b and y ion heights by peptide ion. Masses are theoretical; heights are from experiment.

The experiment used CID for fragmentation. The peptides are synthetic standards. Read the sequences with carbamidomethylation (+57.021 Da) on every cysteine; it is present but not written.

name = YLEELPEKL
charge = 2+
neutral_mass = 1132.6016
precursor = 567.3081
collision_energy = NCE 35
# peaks
260.197   6% = y2,
277.155   38% = b2,
389.239   2% = y3,
406.197   11% = b3,
429.234   6% = y7 2+,
486.292   82% = y4,
501.761   19% = b8 2+,
535.240   18% = b4,
599.376   19% = y5,
648.324   41% = b5,
728.419   26% = y6,
745.377   3% = b6,
857.461   100% = y7,
874.419   13% = b7,
970.546   4% = y8,
1002.514   9% = b8
//

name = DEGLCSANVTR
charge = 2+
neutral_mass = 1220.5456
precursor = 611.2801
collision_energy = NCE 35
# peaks
175.119   1% = y1,
245.077   14% = b2,
276.167   19% = y2,
302.098   34% = b3,
375.235   8% = y3,
404.193   7% = y7 2+,
415.182   25% = b4,
460.735   2% = y8 2+,
489.278   38% = y4,
553.767   3% = y10 2+,
560.315   13% = y5,
575.213   15% = b5,
647.347   41% = y6,
662.245   4% = b6,
733.282   8% = b7,
807.378   100% = y7,
847.325   4% = b8,
920.462   5% = y8,
946.393   14% = b9,
977.483   21% = y9,
1047.441   6% = b10
//

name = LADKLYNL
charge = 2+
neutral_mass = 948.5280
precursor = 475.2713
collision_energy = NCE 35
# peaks
185.128   37% = b2,
246.145   23% = y2,
300.155   7% = b3,
325.697   7% = y5 2+,
352.703   10% = b6 2+,
383.211   30% = y6 2+,
409.208   100% = y3,
418.729   83% = y7 2+,
428.250   7% = b4,
522.292   3% = y4,
541.334   17% = b5,
650.387   7% = y5,
704.398   47% = b6,
765.414   100% = y6,
818.441   47% = b7,
836.451   27% = y7
//

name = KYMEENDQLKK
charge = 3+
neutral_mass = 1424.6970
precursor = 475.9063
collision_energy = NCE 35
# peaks
147.113   6% = y1,
194.650   4% = y3 2+,
212.107   8% = b3 2+,
275.208   4% = y2,
276.628   2% = b4 2+,
292.166   2% = b2,
316.192   1% = y5 2+,
341.149   1% = b5 2+,
373.214   2% = y6 2+,
398.171   2% = b6 2+,
423.206   5% = b3,
437.735   49% = y7 2+,
455.684   94% = b7 2+,
502.256   40% = y8 2+,
516.350   5% = y4,
519.714   4% = b8 2+,
552.249   5% = b4,
567.777   7% = y9 2+,
576.255   9% = b9 2+,
631.377   100% = y5,
640.303   17% = b10 2+,
649.308   20% = y10 2+,
681.291   1% = b5,
1003.505   1% = y8
//

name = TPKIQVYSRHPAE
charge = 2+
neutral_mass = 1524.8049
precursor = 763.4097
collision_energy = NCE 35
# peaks
316.150   26% = y3,
327.203   4% = b3,
334.211   4% = b6 2+,
415.742   9% = b7 2+,
430.206   17% = y7 2+,
440.287   17% = b4,
453.209   4% = y4,
568.345   9% = b5,
600.312   17% = y10 2+,
605.838   26% = b10 2+,
609.310   13% = y5,
654.365   9% = b11 2+,
664.359   100% = y11 2+,
667.414   26% = b6,
689.883   70% = b12 2+,
696.342   22% = y6,
712.886   26% = y12 2+,
830.477   9% = b7,
859.406   52% = y7,
917.509   9% = b8,
958.474   30% = y8,
1073.610   17% = b9,
1086.533   52% = y9,
1199.617   26% = y10,
1210.669   52% = b10
//

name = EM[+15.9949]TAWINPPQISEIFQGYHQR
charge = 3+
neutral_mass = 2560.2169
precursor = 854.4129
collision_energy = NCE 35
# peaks
440.236   1% = y3,
449.170   2% = b4,
589.291   2% = y9 2+,
603.300   2% = y4,
632.807   2% = y10 2+,
635.249   4% = b5,
660.321   4% = y5,
748.333   6% = b6,
753.378   6% = y12 2+,
788.380   3% = y6,
801.905   8% = y13 2+,
907.453   100% = y15 2+,
935.448   5% = y7,
963.995   76% = y16 2+,
1048.532   4% = y8,
1057.034   55% = y17 2+,
1092.553   8% = y18 2+,
1143.077   13% = y19 2+,
1177.575   2% = y9,
1264.607   3% = y10
//